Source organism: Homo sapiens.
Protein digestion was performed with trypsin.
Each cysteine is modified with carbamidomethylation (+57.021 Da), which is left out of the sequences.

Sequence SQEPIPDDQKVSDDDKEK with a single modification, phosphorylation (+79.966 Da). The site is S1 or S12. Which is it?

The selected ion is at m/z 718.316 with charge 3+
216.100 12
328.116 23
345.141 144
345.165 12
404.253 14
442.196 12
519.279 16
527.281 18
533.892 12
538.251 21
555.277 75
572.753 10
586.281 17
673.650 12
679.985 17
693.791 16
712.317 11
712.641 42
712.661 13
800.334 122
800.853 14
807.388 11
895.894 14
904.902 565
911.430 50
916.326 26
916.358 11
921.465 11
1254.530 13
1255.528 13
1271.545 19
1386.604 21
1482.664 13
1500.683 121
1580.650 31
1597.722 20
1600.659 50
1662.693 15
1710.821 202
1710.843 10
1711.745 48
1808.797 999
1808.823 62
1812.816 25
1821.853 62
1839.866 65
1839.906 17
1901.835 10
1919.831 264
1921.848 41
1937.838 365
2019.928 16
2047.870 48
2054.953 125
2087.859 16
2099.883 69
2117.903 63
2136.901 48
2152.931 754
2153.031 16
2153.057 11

site: S12 | peptide: SQEPIPDDQKVS[Phospho]DDDKEK. There is a fit between y15(2+) at 904.902, y15 at 1808.797 and y16 at 1937.838 and S12, and none between y15(2+) at 904.902, y15 at 1808.797 and y16 at 1937.838 and S1.

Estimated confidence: 99%
Peak annotations:
216.100: b2
328.116: b3-17
345.141: b3
404.253: y3
442.196: b4
519.279: y4
527.281: a5
538.251: b5-17
555.277: b5
693.791: y11(2+)
712.317: prec-18(3+)
712.641: prec-17(3+)
807.388: y14-98(2+)
895.894: y15-18(2+)
904.902: y15(2+)
916.326: y7
1254.530: y10-17
1255.528: y10-17+i
1271.545: y10
1386.604: y11
1500.683: y13-98
1580.650: y13-18
1710.821: y15-98
1711.745: y14
1808.797: y15
1839.866: y16-98
1919.831: y16-18
1937.838: y16
2047.870: y17-18
2152.931: prec